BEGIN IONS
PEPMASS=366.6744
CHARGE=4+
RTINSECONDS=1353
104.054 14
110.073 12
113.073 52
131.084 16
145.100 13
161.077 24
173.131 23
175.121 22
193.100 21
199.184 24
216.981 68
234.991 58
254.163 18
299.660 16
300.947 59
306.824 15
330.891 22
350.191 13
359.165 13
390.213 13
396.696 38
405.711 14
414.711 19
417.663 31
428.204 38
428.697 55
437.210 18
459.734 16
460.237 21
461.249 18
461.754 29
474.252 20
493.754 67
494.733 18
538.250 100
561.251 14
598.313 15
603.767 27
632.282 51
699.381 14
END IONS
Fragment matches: 104.054 imm M; 110.073 imm H; 173.131 a2; 175.121 y1; 350.191 y5^2; 359.165 y8^3; 405.711 y6-H2O^2; 414.711 y6^2; 494.733 y7^2; 538.250 y8^2; 603.767 y9^2; 632.282 y10^2; 699.381 y5
Assignment: VTGMSC[Carbamidomethyl]EHC[Carbamidomethyl]VKR
Chance of being right: 0.99
Other contenders: none
PTMs: carbamidomethylation on C6 and carbamidomethylation on C9 | Elemental formula: C57H98N20O19S3 | Precursor mass error: +14.0 ppm | Matched intensity: 30% | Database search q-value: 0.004 | Protein match: Copper chaperone CopZ (RAK27_05975, A0AAW9K1G3) | Residues: 8-19 | Organism: Carnobacterium maltaromaticum | Measured neutral mass: 1462.668 Da | Peptide ends: one end was not made by the enzyme

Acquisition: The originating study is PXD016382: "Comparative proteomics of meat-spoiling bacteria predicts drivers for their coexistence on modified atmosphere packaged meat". Protein digestion was performed with trypsin. Recorded with HCD fragmentation (instrument: Q Exactive HF-X).